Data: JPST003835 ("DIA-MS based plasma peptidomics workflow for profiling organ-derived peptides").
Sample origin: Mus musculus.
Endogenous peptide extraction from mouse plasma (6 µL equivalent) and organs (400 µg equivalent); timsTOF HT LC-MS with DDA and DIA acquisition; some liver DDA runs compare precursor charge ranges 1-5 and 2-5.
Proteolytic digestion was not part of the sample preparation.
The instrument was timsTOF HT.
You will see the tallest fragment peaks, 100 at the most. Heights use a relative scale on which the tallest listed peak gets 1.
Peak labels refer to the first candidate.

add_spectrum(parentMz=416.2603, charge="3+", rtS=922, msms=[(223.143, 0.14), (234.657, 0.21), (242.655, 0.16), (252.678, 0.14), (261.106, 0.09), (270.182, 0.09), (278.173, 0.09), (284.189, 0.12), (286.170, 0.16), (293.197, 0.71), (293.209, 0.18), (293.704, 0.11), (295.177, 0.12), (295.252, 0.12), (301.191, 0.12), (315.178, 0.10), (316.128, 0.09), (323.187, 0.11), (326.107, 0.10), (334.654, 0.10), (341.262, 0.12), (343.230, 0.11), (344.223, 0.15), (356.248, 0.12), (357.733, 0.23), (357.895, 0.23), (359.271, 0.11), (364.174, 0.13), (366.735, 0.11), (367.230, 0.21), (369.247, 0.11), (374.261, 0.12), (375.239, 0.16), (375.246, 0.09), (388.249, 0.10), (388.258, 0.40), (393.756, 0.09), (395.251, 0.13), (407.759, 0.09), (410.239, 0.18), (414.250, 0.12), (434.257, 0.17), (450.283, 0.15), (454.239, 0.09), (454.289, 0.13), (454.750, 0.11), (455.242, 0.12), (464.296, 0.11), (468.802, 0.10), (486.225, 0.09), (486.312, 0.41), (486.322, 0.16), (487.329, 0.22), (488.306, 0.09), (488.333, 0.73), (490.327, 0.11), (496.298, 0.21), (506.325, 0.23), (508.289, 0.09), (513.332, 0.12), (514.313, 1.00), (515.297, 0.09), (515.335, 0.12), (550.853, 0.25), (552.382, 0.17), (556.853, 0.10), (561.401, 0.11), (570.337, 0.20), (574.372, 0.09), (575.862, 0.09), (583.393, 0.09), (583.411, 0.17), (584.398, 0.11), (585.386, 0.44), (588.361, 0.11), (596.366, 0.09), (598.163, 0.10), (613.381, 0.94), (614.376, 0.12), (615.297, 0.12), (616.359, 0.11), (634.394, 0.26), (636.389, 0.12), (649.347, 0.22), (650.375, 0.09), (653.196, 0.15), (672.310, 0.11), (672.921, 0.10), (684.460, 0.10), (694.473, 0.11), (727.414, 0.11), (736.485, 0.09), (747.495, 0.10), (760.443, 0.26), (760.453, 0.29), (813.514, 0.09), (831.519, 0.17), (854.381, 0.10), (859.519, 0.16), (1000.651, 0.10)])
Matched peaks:
mz,ion
388.258,y(3)
487.329,y(4)
634.394,y(5)
367.230,y(6)++
588.361,y(10)++
514.313,b(5)
613.381,b(6)
760.443,b(7)
859.519,b(8)
550.853,b(10)++
496.298,b(5)-H2O
585.386,a(6)
831.519,a(8)
315.178,internal RAS
375.239,internal FVK
414.250,internal RASV
Assignment: AKRASVFVKLQ (very strong, 99%)
Error: +2.7 ppm; Share of listed intensity explained: 29%; Bonds covered: 6 of 10; Precursor neutral mass: 1245.759 Da; Residues the ladder does not order: K2-S5, K9-L10